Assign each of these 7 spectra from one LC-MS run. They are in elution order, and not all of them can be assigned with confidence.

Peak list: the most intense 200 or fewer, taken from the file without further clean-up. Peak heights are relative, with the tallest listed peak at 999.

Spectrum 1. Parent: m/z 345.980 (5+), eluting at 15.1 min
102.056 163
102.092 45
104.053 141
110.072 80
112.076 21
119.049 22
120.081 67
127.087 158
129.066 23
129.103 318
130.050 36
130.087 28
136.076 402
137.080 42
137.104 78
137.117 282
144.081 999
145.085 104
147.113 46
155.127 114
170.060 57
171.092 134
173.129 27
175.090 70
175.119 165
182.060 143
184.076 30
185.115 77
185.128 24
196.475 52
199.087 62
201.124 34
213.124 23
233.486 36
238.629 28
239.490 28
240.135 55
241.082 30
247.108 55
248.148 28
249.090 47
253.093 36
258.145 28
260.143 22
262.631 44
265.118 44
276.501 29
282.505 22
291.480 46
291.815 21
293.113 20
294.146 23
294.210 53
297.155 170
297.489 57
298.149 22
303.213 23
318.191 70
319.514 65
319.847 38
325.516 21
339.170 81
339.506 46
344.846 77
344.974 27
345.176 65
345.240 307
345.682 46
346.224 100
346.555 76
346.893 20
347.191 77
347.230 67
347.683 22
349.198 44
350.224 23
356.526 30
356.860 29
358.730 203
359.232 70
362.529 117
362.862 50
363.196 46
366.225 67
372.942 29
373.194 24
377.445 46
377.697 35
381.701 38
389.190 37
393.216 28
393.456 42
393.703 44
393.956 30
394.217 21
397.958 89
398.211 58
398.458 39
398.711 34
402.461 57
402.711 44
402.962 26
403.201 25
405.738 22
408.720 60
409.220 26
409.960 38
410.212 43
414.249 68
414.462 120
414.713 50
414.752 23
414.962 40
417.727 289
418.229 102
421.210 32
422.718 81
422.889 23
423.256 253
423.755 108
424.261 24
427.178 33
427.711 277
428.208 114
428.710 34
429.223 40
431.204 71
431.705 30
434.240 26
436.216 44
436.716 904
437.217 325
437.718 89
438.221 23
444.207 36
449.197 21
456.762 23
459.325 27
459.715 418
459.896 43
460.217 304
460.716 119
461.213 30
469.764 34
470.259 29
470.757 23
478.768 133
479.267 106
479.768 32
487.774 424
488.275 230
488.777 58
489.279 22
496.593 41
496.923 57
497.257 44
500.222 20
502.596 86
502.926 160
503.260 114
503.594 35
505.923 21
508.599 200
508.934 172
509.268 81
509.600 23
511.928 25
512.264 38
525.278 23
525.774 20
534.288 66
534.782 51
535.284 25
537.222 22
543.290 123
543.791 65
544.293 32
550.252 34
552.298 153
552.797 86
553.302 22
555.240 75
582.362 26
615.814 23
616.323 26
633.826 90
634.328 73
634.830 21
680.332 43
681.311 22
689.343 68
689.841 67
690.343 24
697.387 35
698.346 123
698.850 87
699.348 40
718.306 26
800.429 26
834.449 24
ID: AMKEYEEEERKKR
Reliability: near certain
Fragment annotation: 102.056 is imm E; 104.053 is imm M; 136.076 is imm Y; 137.080 is imm Y 13C; 175.090 is a2; 175.119 is y1; 196.475 is y4+++; 239.490 is y5+++; 282.505 is y6+++; 294.210 is y4++; 303.213 is y2; 325.516 is y7+++; 358.730 is y5++; 359.232 is y5++ 13C; 403.201 is internal KEY-H2O; 414.249 is y6-H2O++; 414.752 is y6-H2O++ 13C; 421.210 is internal KEY; 422.889 is y9+++; 423.256 is y6++; 423.755 is y6++ 13C; 478.768 is y7-H2O++; 479.267 is y7-H2O++ 13C; 479.768 is y7-H2O++ 13C2; 487.774 is y7++; 488.275 is y7++ 13C; 488.777 is y7++ 13C2; 489.279 is y7++ 13C3; 508.599 is y11+++; 508.934 is y11+++ 13C; 509.268 is y11+++ 13C2; 509.600 is y11+++ 13C3; 543.290 is y8-H2O++; 543.791 is y8-H2O++ 13C; 544.293 is y8-H2O++ 13C2; 550.252 is internal KEYE; 552.298 is y8++; 552.797 is y8++ 13C; 553.302 is y8++ 13C2; 633.826 is y9++; 634.328 is y9++ 13C; 634.830 is y9++ 13C2; 689.343 is y10-H2O++; 689.841 is y10-H2O++ 13C; 690.343 is y10-H2O++ 13C2; 698.346 is y10++; 698.850 is y10++ 13C; 699.348 is y10++ 13C2

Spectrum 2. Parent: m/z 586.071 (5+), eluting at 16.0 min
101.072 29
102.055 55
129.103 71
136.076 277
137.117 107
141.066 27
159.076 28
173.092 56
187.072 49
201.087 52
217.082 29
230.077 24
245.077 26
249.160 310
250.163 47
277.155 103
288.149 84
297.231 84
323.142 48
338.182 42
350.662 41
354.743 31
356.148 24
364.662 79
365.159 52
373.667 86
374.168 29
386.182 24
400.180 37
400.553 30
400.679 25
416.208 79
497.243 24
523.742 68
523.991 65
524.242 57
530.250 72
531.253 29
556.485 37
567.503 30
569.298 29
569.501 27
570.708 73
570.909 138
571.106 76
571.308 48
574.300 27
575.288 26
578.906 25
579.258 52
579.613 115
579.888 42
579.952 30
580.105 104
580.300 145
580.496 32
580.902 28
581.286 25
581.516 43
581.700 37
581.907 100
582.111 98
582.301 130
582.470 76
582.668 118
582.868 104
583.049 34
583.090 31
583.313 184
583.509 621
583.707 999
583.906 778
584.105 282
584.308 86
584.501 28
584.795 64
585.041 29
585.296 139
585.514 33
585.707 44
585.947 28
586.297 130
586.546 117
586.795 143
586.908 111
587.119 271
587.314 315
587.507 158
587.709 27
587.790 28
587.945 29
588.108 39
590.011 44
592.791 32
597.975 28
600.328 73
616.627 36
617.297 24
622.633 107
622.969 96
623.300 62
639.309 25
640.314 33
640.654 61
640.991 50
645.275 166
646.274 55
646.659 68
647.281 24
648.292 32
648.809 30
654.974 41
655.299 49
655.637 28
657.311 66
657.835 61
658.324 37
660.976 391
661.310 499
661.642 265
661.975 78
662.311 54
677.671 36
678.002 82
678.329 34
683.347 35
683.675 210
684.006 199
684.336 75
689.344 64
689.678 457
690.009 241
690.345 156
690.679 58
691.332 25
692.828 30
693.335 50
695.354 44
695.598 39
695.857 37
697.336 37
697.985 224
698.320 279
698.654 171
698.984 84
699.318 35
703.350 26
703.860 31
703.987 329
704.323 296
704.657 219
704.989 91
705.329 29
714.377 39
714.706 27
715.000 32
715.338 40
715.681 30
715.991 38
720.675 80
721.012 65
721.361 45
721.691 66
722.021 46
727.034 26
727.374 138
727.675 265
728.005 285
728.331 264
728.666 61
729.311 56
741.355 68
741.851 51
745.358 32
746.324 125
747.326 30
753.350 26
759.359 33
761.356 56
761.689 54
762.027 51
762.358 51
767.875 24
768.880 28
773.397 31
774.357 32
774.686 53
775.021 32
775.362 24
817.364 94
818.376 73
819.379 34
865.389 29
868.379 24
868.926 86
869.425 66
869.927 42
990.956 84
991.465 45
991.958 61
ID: RMQNDTAEN(deam)ETTEKEEKSESRQER
Reliability: likely
Competing matches: RMQNDTAENETTEKEEKSESRQER picked at isotope +1 - long shot
Either deamidation, or the instrument picked a heavier isotope.
Fragment annotation (top candidate): 101.072 is imm Q; 102.055 is imm E; 288.149 is b2; 323.142 is b5++; 338.182 is y5++; 364.662 is b6-H2O++; 365.159 is b6-NH3++; 373.667 is b6++; 374.168 is b6++ 13C; 400.180 is b7-H2O++; 400.679 is b7-H2O++ 13C; 416.208 is b3; 530.250 is b4; 531.253 is b4 13C; 579.613 is y14+++; 579.952 is y14+++ 13C; 582.470 is p-H2O^5; 582.668 is p-NH3^5; 582.868 is p-NH3^5 13C; 622.633 is y15+++; 622.969 is y15+++ 13C; 623.300 is y15+++ 13C2; 639.309 is y10++; 645.275 is b5; 646.274 is b5 13C; 647.281 is b5 13C2; 658.324 is y5-NH3; 660.976 is y16+++; 661.310 is y16+++ 13C; 661.642 is y16+++ 13C2; 661.975 is y16+++ 13C3; 703.350 is y11++; 703.987 is y17+++; 704.323 is y17+++ 13C; 704.657 is y17+++ 13C2; 704.989 is y17+++ 13C3; 727.675 is y18+++; 728.005 is y18+++ 13C; 746.324 is b6; 747.326 is b6 13C; 759.359 is y12-NH3++; 761.356 is y19+++; 761.689 is y19+++ 13C; 762.027 is y19+++ 13C2; 762.358 is y19+++ 13C3; 767.875 is y12++; 817.364 is b7; 868.926 is y14++; 869.425 is y14++ 13C; 869.927 is y14++ 13C2; 990.956 is y16++; 991.465 is y16++ 13C; 991.958 is y16++ 13C2

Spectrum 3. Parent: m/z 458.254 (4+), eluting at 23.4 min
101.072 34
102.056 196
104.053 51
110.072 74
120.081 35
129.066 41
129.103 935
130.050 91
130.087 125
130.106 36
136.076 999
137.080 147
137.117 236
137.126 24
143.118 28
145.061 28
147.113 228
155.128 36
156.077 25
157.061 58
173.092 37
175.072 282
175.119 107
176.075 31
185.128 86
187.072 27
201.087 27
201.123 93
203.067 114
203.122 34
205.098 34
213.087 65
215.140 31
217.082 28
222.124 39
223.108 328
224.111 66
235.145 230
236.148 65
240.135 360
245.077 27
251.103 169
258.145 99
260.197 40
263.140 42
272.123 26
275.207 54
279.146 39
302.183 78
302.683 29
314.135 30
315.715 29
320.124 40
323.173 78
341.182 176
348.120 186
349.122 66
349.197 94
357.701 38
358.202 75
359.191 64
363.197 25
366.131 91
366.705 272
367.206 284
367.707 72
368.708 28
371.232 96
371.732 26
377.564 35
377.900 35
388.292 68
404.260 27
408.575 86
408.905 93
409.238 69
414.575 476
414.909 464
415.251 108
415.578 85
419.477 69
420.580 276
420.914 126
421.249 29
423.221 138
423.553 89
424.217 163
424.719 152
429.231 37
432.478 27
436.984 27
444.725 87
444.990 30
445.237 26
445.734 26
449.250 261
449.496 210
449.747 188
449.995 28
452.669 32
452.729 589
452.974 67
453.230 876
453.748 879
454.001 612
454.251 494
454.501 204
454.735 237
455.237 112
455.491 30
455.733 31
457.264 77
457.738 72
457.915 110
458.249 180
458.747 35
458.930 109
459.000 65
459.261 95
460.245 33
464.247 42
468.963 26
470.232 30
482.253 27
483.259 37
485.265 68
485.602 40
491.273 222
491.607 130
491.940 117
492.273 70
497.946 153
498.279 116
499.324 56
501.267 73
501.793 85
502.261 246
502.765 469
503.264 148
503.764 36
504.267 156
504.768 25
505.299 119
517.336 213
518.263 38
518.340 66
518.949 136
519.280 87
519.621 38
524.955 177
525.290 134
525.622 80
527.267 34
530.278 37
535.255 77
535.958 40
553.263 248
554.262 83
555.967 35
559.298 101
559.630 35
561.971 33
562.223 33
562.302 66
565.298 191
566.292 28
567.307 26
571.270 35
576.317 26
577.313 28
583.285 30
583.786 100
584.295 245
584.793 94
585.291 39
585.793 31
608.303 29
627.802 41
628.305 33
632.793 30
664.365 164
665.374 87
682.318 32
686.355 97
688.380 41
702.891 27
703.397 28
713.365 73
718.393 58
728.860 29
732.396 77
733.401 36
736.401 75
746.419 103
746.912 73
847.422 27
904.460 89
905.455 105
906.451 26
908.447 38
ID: EKTPDEKKDEIEKIK
Reliability: near certain
Fragment annotation: 102.056 is a1; 129.103 is y1-H2O; 130.087 is y1-NH3; 130.106 is y1-H2O 13C; 147.113 is y1; 240.135 is b2-H2O; 258.145 is b2; 260.197 is y2; 314.135 is internal TPD; 315.715 is y5++; 341.182 is b3-H2O; 359.191 is b3; 368.708 is y12++++; 371.232 is y6-H2O++; 371.732 is y6-H2O++ 13C; 377.564 is y9+++; 377.900 is y9+++ 13C; 388.292 is y3; 420.580 is y10+++; 420.914 is y10+++ 13C; 421.249 is y10+++ 13C2; 429.231 is y7-NH3++; 453.748 is p-H2O++++; 454.001 is p-NH3++++; 454.251 is p-NH3++++ 13C; 454.501 is p-NH3++++ 13C2; 458.249 is p++++; 491.273 is y12+++; 491.607 is y12+++ 13C; 491.940 is y12+++ 13C2; 492.273 is y12+++ 13C3; 499.324 is y4-H2O; 501.267 is internal DEKK; 501.793 is y8++; 517.336 is y4; 518.340 is y4 13C; 524.955 is y13+++; 525.290 is y13+++ 13C; 525.622 is y13+++ 13C2; 527.267 is b9-H2O++; 553.263 is b5-H2O; 554.262 is b5-H2O 13C; 561.971 is b14+++; 562.302 is b14+++ 13C; 571.270 is b5; 736.401 is y12++

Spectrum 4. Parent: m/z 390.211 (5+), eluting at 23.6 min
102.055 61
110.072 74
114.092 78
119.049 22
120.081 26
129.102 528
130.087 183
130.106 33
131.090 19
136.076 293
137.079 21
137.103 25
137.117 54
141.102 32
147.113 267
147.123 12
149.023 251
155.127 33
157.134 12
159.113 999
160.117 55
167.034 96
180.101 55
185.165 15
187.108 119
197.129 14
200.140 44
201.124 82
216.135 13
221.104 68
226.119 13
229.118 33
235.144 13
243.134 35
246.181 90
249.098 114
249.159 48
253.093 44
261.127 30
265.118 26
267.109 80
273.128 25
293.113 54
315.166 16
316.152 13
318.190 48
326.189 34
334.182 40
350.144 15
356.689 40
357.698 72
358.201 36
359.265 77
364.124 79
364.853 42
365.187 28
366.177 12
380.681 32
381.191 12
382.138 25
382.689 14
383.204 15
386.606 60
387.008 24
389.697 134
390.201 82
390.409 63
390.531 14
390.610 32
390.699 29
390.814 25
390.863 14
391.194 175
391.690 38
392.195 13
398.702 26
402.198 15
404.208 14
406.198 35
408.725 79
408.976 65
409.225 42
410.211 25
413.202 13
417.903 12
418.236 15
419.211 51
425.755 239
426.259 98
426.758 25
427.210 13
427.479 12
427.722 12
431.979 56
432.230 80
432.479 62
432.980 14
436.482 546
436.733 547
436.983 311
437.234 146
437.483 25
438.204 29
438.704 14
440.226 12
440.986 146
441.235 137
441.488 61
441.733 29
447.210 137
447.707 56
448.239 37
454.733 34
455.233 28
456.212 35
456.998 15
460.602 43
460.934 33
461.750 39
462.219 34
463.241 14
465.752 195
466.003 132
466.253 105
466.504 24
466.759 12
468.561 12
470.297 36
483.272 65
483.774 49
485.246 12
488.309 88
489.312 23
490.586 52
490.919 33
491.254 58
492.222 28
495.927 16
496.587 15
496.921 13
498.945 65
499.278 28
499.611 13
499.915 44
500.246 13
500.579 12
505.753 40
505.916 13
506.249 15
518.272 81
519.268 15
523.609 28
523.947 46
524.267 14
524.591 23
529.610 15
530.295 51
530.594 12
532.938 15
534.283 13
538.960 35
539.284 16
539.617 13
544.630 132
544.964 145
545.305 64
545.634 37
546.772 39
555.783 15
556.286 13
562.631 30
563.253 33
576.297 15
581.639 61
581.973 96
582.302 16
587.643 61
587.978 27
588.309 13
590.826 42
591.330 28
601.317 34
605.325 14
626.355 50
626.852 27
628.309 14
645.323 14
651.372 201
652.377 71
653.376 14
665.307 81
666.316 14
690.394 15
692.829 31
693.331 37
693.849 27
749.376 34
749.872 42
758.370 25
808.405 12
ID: SVEHDKASKDAKYELVK
Reliability: near certain
Fragment annotation: 102.055 is imm E; 110.072 is imm H; 129.102 is y1-H2O; 130.087 is y1-NH3; 130.106 is y1-H2O 13C; 131.090 is y1-NH3 13C; 136.076 is imm Y; 137.079 is imm Y 13C; 147.113 is y1; 159.113 is a2; 160.117 is a2 13C; 187.108 is b2; 246.181 is y2; 315.166 is internal DKA; 316.152 is b3; 326.189 is y5++; 359.265 is y3; 364.124 is internal EHD-H2O; 366.177 is internal VEH; 381.191 is internal HDK; 382.138 is internal EHD; 386.606 is p-H2O^5; 402.198 is internal DKAS; 406.198 is internal YEL; 417.903 is y11+++; 418.236 is y11+++ 13C; 425.755 is y7++; 426.259 is y7++ 13C; 426.758 is y7++ 13C2; 460.602 is y12+++; 460.934 is y12+++ 13C; 470.297 is y4-H2O; 483.272 is y8++; 483.774 is y8++ 13C; 488.309 is y4; 489.312 is y4 13C; 498.945 is y13+++; 499.278 is y13+++ 13C; 499.611 is y13+++ 13C2; 544.630 is y14+++; 544.964 is y14+++ 13C; 587.643 is y15+++; 587.978 is y15+++ 13C; 588.309 is y15+++ 13C2; 590.826 is y10++; 591.330 is y10++ 13C; 626.355 is y11++; 626.852 is y11++ 13C; 651.372 is y5; 652.377 is y5 13C; 653.376 is y5 13C2; 690.394 is y12++

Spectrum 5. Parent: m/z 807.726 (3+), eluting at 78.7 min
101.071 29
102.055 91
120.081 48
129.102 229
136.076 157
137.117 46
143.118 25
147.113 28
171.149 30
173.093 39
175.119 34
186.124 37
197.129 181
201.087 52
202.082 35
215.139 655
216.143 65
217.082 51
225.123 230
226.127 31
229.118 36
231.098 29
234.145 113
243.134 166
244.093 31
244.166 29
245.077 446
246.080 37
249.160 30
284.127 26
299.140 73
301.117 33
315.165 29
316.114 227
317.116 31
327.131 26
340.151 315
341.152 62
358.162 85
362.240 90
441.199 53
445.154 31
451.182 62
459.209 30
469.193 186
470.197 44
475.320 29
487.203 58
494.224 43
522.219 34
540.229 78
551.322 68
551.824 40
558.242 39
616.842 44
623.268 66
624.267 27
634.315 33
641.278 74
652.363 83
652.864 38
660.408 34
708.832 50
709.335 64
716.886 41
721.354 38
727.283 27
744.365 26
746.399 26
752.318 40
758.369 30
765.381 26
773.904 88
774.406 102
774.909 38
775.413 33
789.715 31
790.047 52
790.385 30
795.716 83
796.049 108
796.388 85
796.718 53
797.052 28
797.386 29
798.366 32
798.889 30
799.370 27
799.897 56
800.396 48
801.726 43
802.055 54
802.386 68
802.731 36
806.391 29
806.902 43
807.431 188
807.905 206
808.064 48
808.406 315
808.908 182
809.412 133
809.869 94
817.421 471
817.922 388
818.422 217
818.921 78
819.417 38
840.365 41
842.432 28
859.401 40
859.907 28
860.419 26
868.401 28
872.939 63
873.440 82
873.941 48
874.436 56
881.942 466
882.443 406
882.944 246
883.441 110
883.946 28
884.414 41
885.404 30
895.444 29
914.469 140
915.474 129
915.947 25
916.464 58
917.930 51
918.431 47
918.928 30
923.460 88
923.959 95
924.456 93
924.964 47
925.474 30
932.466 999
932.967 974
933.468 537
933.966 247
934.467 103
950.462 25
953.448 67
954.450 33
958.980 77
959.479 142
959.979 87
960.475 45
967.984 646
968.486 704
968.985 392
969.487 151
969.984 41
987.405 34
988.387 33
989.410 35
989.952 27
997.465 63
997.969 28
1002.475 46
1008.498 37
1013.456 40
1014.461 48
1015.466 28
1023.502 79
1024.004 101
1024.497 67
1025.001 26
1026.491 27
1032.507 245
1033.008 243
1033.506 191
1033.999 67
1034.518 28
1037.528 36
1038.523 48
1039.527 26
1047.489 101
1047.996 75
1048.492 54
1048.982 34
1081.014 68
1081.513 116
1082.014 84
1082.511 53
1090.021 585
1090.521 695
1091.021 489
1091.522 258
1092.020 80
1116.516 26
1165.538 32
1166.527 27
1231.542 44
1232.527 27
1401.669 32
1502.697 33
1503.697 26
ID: ELDEATESNEAMGREVNALKSK
Reliability: near certain
Fragment annotation: 102.055 is a1; 129.102 is y1-H2O; 147.113 is y1; 173.093 is internal AT; 201.087 is internal EA; 202.082 is internal SN; 215.139 is a2; 216.143 is a2 13C; 217.082 is internal ES; 225.123 is b2-H2O; 226.127 is b2-H2O 13C; 229.118 is internal LD; 231.098 is internal TE; 234.145 is y2; 243.134 is b2; 244.093 is internal NE; 245.077 is internal DE; 246.080 is internal DE 13C; 316.114 is internal DEA; 317.116 is internal DEA 13C; 340.151 is b3-H2O; 341.152 is b3-H2O 13C; 358.162 is b3; 362.240 is y3; 459.209 is a4; 469.193 is b4-H2O; 470.197 is b4-H2O 13C; 475.320 is y4; 487.203 is b4; 540.229 is b5-H2O; 551.322 is y10++; 551.824 is y10++ 13C; 558.242 is b5; 616.842 is y11++; 641.278 is b6-H2O; 652.363 is y12++; 652.864 is y12++ 13C; 660.408 is y6; 716.886 is y13++; 773.904 is y14++; 774.406 is y14++ 13C; 774.909 is y14++ 13C2; 775.413 is y14++ 13C3; 801.726 is p-H2O+++; 802.055 is p-H2O+++ 13C; 802.386 is p-H2O+++ 13C2; 817.421 is y15++; 817.922 is y15++ 13C; 818.422 is y15++ 13C2; 818.921 is y15++ 13C3; 872.939 is y16-H2O++; 873.440 is y16-H2O++ 13C; 873.941 is y16-H2O++ 13C2; 874.436 is y16-H2O++ 13C3; 881.942 is y16++; 882.443 is y16++ 13C; 882.944 is y16++ 13C2; 883.441 is y16++ 13C3; 923.460 is y17-H2O++; 923.959 is y17-H2O++ 13C; 924.456 is y17-H2O++ 13C2; 924.964 is y17-H2O++ 13C3; 932.466 is y17++; 932.967 is y17++ 13C; 933.468 is y17++ 13C2; 933.966 is y17++ 13C3; 958.980 is y18-H2O++; 959.479 is y18-NH3++; 959.979 is y18-NH3++ 13C; 960.475 is y18-NH3++ 13C2; 967.984 is y18++; 968.486 is y18++ 13C; 968.985 is y18++ 13C2; 969.487 is y18++ 13C3; 989.410 is b9; 1023.502 is y19-H2O++; 1024.004 is y19-H2O++ 13C; 1024.497 is y19-H2O++ 13C2; 1025.001 is y19-H2O++ 13C3; 1032.507 is y19++; 1033.008 is y19++ 13C; 1033.506 is y19++ 13C2; 1033.999 is y19++ 13C3; 1081.014 is y20-H2O++; 1081.513 is y20-NH3++; 1082.014 is y20-NH3++ 13C; 1082.511 is y20-NH3++ 13C2; 1090.021 is y20++; 1090.521 is y20++ 13C; 1091.021 is y20++ 13C2; 1091.522 is y20++ 13C3

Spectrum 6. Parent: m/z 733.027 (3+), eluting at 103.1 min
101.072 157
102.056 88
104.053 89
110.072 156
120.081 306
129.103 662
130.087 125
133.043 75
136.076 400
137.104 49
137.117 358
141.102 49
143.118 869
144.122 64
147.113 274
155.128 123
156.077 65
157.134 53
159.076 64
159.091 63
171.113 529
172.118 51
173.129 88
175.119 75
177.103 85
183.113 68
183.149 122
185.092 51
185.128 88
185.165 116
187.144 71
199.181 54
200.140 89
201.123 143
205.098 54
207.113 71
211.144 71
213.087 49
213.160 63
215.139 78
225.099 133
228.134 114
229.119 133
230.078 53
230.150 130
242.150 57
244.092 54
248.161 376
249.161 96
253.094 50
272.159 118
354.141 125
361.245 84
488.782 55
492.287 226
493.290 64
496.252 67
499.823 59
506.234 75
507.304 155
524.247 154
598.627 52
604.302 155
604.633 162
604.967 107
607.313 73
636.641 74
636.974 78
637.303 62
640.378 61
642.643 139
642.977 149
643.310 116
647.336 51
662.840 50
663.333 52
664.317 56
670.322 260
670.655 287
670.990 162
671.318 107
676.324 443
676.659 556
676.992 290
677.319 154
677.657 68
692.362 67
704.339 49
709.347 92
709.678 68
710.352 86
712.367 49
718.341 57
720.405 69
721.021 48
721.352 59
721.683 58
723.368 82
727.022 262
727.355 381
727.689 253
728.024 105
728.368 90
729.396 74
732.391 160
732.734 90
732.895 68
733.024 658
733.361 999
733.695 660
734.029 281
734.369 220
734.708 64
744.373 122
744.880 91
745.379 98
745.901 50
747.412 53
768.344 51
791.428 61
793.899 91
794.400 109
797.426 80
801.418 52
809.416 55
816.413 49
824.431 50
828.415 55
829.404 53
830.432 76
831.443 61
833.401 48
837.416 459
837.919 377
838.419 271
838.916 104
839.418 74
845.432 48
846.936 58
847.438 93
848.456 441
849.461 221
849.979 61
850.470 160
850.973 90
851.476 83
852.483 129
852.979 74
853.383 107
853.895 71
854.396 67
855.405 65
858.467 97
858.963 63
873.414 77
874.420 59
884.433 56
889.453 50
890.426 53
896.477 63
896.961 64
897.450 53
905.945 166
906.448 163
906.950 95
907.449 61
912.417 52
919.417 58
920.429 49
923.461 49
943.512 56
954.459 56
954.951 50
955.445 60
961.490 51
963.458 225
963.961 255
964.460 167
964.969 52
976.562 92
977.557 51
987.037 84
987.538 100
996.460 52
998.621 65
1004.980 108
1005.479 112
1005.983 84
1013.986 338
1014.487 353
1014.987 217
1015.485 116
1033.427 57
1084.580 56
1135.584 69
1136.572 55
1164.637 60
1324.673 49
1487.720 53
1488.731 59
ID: AVTN(deam)HSVYC(cam)STKGALDMLTK
Reliability: near certain
Fragment annotation: 104.053 is imm M; 110.072 is imm H; 129.103 is y1-H2O; 130.087 is y1-NH3; 133.043 is imm C(cam); 136.076 is imm Y; 143.118 is a2; 144.122 is a2 13C; 147.113 is y1; 157.134 is internal AL-CO; 171.113 is b2; 172.118 is b2 13C; 173.129 is internal VT-CO; 183.113 is internal VT-H2O; 185.128 is internal AL; 187.144 is internal LT-CO; 201.123 is internal VT; 215.139 is internal LT; 225.099 is internal HS; 229.119 is internal LD; 230.150 is y2-H2O; 242.150 is internal GAL; 248.161 is y2; 253.094 is internal N(deam)H; 272.159 is b3; 354.141 is internal TN(deam)H; 361.245 is y3; 488.782 is y9++; 492.287 is y4; 493.290 is y4 13C; 496.252 is a5; 506.234 is b5-H2O; 524.247 is b5; 607.313 is y5; 642.643 is y17+++; 642.977 is y17+++ 13C; 643.310 is y17+++ 13C2; 662.840 is y12++; 676.324 is y18+++; 676.659 is y18+++ 13C; 676.992 is y18+++ 13C2; 709.347 is y19+++; 709.678 is y19+++ 13C; 720.405 is y6; 727.022 is p-H2O+++; 727.355 is p-H2O+++ 13C; 727.689 is p-H2O+++ 13C2; 728.024 is p-H2O+++ 13C3; 733.024 is p+++; 733.361 is p+++ 13C; 733.695 is p+++ 13C2; 734.029 is p+++ 13C3; 744.373 is y13++; 744.880 is y13++ 13C; 745.379 is y13++ 13C2; 791.428 is y7; 793.899 is y14++; 794.400 is y14++ 13C; 828.415 is y15-H2O++; 837.416 is y15++; 837.919 is y15++ 13C; 838.419 is y15++ 13C2; 838.916 is y15++ 13C3; 848.456 is y8; 849.461 is y8 13C; 850.470 is y8 13C2; 851.476 is y8 13C3; 873.414 is b8; 874.420 is b8 13C; 905.945 is y16++; 906.448 is y16++ 13C; 906.950 is y16++ 13C2; 907.449 is y16++ 13C3; 954.459 is y17-H2O++; 963.458 is y17++; 963.961 is y17++ 13C; 964.460 is y17++ 13C2; 964.969 is y17++ 13C3; 976.562 is y9; 977.557 is y9 13C; 1004.980 is y18-H2O++; 1005.479 is y18-H2O++ 13C; 1005.983 is y18-H2O++ 13C2; 1013.986 is y18++; 1014.487 is y18++ 13C; 1014.987 is y18++ 13C2; 1015.485 is y18++ 13C3; 1164.637 is y11; 1324.673 is y12; 1487.720 is y13; 1488.731 is y13 13C

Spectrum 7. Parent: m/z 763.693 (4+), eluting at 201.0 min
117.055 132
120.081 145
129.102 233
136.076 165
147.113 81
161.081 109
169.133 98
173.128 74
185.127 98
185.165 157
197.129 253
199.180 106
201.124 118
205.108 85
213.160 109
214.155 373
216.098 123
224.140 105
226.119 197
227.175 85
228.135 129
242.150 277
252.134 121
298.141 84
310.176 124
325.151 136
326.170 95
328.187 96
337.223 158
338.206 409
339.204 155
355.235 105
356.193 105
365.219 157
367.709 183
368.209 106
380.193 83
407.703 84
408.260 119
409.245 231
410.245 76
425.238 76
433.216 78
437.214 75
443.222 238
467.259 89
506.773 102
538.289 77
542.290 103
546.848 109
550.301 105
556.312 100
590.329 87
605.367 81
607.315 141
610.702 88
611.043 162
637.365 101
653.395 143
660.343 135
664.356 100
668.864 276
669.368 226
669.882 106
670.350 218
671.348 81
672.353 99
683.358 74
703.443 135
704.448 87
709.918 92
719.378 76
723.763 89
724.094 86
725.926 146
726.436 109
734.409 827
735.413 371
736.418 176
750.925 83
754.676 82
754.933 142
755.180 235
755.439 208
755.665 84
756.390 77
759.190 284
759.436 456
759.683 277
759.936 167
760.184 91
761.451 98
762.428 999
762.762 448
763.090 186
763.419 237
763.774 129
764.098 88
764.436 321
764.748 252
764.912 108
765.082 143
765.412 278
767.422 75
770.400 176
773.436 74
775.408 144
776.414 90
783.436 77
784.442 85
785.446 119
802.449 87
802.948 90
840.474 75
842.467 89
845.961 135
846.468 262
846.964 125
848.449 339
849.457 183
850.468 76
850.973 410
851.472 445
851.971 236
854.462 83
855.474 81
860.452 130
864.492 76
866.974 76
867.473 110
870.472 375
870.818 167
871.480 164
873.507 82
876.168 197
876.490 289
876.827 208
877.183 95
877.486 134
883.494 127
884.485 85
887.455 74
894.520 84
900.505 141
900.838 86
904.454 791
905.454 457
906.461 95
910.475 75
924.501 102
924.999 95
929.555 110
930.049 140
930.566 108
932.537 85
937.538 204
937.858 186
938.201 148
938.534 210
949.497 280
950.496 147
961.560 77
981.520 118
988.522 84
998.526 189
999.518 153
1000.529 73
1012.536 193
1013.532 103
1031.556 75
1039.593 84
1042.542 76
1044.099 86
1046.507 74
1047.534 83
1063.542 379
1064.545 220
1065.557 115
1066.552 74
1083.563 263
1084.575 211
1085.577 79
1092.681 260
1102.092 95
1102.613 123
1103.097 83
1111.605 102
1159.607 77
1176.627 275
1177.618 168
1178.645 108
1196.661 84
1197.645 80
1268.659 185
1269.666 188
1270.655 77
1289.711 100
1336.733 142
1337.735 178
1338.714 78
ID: QLLAPVVKEIIDDKSLIINTNPVEVYK
Reliability: near certain
Fragment annotation: 129.102 is y1-H2O; 136.076 is imm Y; 147.113 is y1; 214.155 is a2; 224.140 is b2-H2O; 242.150 is b2; 310.176 is y2; 326.170 is internal PVE; 328.187 is internal VEV; 337.223 is b3-H2O; 338.206 is b3-NH3; 355.235 is b3; 367.709 is y6++; 368.209 is y6++ 13C; 408.260 is b4-H2O; 409.245 is y3; 410.245 is y3 13C; 425.238 is internal PVEV; 443.222 is internal INTN; 538.289 is y4; 605.367 is b6-NH3; 703.443 is b7-H2O; 704.448 is b7-H2O 13C; 734.409 is y6; 735.413 is y6 13C; 736.418 is y6 13C2; 759.190 is p-H2O++++; 759.436 is p-NH3++++; 759.683 is p-NH3++++ 13C; 759.936 is p-NH3++++ 13C2; 760.184 is p-NH3++++ 13C3; 848.449 is y7; 849.457 is y7 13C; 866.974 is y15++; 867.473 is y15++ 13C; 873.507 is b16-NH3++; 876.168 is y23+++; 924.501 is y16++; 924.999 is y16++ 13C; 929.555 is b17-H2O++; 930.049 is b17-NH3++; 937.538 is y25+++; 949.497 is y8; 950.496 is y8 13C; 1046.507 is y9-NH3; 1063.542 is y9; 1064.545 is y9 13C; 1065.557 is y9 13C2; 1066.552 is y9 13C3; 1102.092 is y19++; 1159.607 is y10-NH3; 1176.627 is y10; 1289.711 is y11

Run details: Origin (species): Homo sapiens. FFPE tissue protein extraction, FASP digestion, SAX fractionation into 6 fractions, super-SILAC heavy-labelled spike-in standard; LC-MS/MS on Q Exactive. Experimental condition: material: prostate tissue, FFPE radical prostatectomy; extract: whole cell protein extract, FASP digest; method: super-SILAC spike-in, SAX fractionation, Q Exactive. Proteins were digested with trypsin. The method of fragmentation was HCD.